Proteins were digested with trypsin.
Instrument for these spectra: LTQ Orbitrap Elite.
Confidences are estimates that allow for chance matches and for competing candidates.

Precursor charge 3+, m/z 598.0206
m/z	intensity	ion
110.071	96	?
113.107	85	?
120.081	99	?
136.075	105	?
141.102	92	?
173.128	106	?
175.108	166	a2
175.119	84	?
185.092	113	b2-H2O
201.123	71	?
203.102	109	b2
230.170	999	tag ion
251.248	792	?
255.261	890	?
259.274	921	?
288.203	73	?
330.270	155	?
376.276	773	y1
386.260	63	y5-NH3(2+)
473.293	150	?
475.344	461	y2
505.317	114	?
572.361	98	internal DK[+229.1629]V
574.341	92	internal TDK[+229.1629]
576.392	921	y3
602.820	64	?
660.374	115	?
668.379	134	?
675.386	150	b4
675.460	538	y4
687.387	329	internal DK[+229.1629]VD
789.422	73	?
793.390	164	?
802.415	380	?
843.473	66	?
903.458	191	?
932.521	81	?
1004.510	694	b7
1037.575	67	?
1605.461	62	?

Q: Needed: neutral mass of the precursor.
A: Using (m/z − 1.00728) × 3, the mass is 1791.040 Da.

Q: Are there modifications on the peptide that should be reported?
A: Yes, record a TMT 6/10/11-plex tag on K4 and a TMT 6/10/11-plex tag on K12.

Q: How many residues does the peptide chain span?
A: Number of residues: 12.

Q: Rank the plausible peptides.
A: TTDK[+229.1629]VDDIVTVK[+229.1629] [secure, 99%]